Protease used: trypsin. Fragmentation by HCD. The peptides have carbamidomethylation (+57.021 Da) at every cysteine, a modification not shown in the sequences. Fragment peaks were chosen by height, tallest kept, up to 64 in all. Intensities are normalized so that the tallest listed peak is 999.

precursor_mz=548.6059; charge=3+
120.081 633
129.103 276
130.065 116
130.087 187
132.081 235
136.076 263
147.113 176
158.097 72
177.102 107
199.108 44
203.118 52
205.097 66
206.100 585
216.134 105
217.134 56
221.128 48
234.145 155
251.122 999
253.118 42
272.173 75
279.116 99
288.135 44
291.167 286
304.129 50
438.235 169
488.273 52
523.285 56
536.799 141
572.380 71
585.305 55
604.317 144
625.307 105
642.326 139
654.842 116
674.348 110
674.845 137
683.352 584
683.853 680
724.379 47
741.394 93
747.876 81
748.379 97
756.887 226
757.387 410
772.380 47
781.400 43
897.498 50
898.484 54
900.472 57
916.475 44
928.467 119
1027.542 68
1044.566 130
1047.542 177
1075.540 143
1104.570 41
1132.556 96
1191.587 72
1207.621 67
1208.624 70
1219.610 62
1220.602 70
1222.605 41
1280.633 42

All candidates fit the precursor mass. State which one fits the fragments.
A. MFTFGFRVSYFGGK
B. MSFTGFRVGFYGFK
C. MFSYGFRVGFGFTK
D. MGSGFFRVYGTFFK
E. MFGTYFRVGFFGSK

E, peptide MFGTYFRVGFFGSK. Match counts for b and y ions: 5 for A, 2 for B, 5 for C, 3 for D and 15 for E.

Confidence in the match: 0.99
Peak identities:
147.11	y1
234.15	y2
291.17	y3
438.24	y4
585.31	y5
642.33	y6
741.39	y7
897.50	y8
1044.57	y9
1207.62	y10
604.32	y10++
654.84	y11++
683.35	y12++
756.89	y13++
279.12	b2
129.10	y1-H2O
130.09	y1-NH3
216.13	y2-H2O
1027.54	y9-NH3
674.35	y12-H2O++
674.85	y12-NH3++
747.88	y13-H2O++
748.38	y13-NH3++
251.12	a2
177.10	internal FG-CO
205.10	internal FG
120.08	F immonium
136.08	Y immonium
683.85	y12++ iso1
757.39	y13++ iso1
1208.62	y10 iso1